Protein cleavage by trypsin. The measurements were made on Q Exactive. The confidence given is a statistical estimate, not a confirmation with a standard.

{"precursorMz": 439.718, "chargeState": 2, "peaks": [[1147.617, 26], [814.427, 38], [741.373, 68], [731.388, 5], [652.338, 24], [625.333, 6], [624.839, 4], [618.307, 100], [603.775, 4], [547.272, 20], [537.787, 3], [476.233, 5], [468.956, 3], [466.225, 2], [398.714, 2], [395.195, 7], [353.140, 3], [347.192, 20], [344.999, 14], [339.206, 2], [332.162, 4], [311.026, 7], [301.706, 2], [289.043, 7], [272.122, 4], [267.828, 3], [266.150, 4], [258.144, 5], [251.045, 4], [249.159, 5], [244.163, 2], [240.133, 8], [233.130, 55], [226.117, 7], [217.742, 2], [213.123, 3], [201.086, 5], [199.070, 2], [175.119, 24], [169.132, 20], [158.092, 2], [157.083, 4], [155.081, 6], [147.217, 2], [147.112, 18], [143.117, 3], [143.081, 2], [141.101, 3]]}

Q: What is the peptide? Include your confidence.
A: M(ox)IAAEAEK
Certainty: very high, 99%
Next best: none in contention

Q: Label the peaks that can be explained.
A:
y1	147.112
y3	347.192
y4	476.233
y5	547.272
y6	618.307
y7	731.388
b3	332.162
y2-H2O	258.144
a2	233.130
AA internal	143.081
AE internal	201.086
AAE internal	272.122

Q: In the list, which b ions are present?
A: b3.

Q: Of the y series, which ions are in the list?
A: y1, y3, y4, y5, y6 and y7.